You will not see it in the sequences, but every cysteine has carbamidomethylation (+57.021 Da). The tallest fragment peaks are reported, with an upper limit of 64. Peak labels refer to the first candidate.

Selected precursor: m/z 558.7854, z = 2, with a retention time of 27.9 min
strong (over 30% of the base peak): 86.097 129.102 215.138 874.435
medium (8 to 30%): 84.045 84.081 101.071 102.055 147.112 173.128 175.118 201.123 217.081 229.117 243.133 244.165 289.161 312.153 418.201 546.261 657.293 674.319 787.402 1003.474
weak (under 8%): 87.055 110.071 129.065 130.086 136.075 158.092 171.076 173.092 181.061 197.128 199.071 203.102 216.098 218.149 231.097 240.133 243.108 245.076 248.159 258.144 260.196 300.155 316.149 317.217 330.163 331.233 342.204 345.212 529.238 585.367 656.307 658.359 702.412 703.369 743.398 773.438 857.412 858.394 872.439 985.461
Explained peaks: 175.12 is y(1) +R; 289.16 is y(2) +N; 418.20 is y(3) +E; 546.26 is y(4) +Q; 674.32 is y(5) +Q; 787.40 is y(6) +L; 874.44 is y(7) +S; 1003.47 is y(8) +E; 243.13 is b(2) +IE; 330.16 is b(3) +S; 158.09 is y(1)-17; 529.24 is y(4)-17; 656.31 is y(5)-18; 657.29 is y(5)-17; 857.41 is y(7)-17; 985.46 is y(8)-18; 312.15 is b(3)-18; 215.14 is a(2); 173.13 is internal SL-28; 199.07 is internal ES-18; 201.12 is internal SL; 217.08 is internal ES; 84.05 is imm. E-18; 86.10 is imm. L/I; 87.06 is imm. N; 101.07 is imm. Q; 102.06 is imm. E
Likeliest peptide: IESLQQENR, probability 99%
Theoretical neutral mass: 1115.5571 Da; Precursor error: -0.8 ppm; Bonds covered: 8 of 8; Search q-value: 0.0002; Source protein: CCDC6 (MEDL_52665, A0A8S3UD39)

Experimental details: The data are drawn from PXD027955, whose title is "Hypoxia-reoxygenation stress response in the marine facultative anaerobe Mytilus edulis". Sample organism: Mytilus edulis. Conditions of this sample: material: digestive gland mitochondria; extract: phosphoprotein enrichment; treatment: hypoxia-reoxygenation (10 min anoxia, 15 min reoxygenation). The protein sample was treated with trypsin for digestion. Instrument: Q Exactive.